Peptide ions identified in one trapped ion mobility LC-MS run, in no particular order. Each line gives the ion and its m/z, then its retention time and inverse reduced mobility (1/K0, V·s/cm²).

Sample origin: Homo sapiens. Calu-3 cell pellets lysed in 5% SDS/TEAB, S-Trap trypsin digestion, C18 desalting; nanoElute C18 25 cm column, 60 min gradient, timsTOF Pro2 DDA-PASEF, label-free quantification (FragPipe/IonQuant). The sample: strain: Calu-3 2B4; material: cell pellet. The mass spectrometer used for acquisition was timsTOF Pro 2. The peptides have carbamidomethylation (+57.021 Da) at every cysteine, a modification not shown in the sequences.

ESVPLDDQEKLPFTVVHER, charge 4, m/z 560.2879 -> 1/K0 0.849, RT 37.5 min
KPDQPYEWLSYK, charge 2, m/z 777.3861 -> 1/K0 1.003, RT 34.7 min
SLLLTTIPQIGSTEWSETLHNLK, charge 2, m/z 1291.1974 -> 1/K0 1.474, RT 51.7 min
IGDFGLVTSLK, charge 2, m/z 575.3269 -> 1/K0 0.922, RT 42.1 min
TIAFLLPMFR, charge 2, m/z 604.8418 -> 1/K0 0.906, RT 53.5 min
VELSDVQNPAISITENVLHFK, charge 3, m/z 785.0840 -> 1/K0 1.002, RT 51.3 min
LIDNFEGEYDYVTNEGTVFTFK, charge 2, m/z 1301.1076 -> 1/K0 1.336, RT 50.7 min
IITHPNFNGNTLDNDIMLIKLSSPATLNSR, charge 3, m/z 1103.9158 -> 1/K0 1.238, RT 46.7 min
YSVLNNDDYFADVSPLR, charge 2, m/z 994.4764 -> 1/K0 1.201, RT 46.6 min
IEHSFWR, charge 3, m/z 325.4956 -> 1/K0 0.694, RT 20.7 min
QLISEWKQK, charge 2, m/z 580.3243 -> 1/K0 0.913, RT 29.9 min
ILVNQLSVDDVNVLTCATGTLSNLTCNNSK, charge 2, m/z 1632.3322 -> 1/K0 1.515, RT 53.1 min
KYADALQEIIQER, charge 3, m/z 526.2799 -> 1/K0 0.847, RT 38.6 min
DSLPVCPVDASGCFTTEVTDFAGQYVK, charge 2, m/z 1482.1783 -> 1/K0 1.398, RT 52.6 min
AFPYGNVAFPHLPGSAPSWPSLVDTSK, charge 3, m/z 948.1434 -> 1/K0 1.024, RT 50.6 min
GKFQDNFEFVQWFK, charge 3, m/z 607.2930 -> 1/K0 0.827, RT 47.5 min
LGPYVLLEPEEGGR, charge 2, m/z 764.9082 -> 1/K0 1.047, RT 42.1 min
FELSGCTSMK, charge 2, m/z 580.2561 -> 1/K0 0.876, RT 26.6 min
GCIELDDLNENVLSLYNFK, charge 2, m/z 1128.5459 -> 1/K0 1.259, RT 52.1 min
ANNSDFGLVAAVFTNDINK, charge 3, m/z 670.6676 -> 1/K0 0.965, RT 50.8 min
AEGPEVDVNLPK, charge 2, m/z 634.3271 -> 1/K0 0.933, RT 32.0 min
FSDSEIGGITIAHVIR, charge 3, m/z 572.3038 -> 1/K0 0.893, RT 40.8 min
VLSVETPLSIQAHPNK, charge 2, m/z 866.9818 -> 1/K0 1.159, RT 34.9 min
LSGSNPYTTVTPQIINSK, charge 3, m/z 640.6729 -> 1/K0 0.950, RT 37.1 min
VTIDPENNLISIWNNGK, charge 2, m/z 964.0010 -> 1/K0 1.166, RT 48.1 min
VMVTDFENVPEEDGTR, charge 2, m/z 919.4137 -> 1/K0 1.112, RT 37.4 min
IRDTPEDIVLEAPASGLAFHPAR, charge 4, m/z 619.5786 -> 1/K0 0.931, RT 42.2 min
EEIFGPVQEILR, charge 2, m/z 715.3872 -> 1/K0 1.018, RT 47.9 min
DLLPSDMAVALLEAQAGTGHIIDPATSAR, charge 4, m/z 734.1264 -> 1/K0 0.940, RT 54.4 min
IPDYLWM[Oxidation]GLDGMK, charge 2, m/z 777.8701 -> 1/K0 1.049, RT 47.5 min
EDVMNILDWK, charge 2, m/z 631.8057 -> 1/K0 0.927, RT 48.1 min
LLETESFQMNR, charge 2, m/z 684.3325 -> 1/K0 0.962, RT 33.0 min
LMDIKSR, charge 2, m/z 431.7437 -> 1/K0 0.797, RT 13.6 min
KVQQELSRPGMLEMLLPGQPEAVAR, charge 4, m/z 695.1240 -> 1/K0 0.997, RT 42.6 min
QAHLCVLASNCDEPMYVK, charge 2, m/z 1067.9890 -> 1/K0 1.212, RT 33.6 min
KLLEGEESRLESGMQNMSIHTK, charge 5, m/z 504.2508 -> 1/K0 0.819, RT 32.7 min
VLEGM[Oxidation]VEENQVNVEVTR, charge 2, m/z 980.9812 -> 1/K0 1.132, RT 32.2 min
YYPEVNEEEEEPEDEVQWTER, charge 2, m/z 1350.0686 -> 1/K0 1.290, RT 39.0 min
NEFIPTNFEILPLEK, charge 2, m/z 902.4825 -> 1/K0 1.137, RT 51.7 min
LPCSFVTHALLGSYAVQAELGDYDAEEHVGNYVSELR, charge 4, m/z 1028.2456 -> 1/K0 1.144, RT 51.0 min
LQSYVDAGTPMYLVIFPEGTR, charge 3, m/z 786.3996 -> 1/K0 1.024, RT 52.3 min
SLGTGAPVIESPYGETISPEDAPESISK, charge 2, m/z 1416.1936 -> 1/K0 1.381, RT 43.1 min
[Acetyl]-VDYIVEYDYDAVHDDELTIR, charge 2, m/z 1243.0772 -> 1/K0 1.402, RT 54.4 min
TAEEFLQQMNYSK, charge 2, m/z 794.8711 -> 1/K0 1.013, RT 36.6 min
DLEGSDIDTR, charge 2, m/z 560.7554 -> 1/K0 0.864, RT 21.1 min
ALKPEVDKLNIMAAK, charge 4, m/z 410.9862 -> 1/K0 0.804, RT 30.8 min
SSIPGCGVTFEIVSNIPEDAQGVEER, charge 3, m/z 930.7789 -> 1/K0 1.084, RT 47.9 min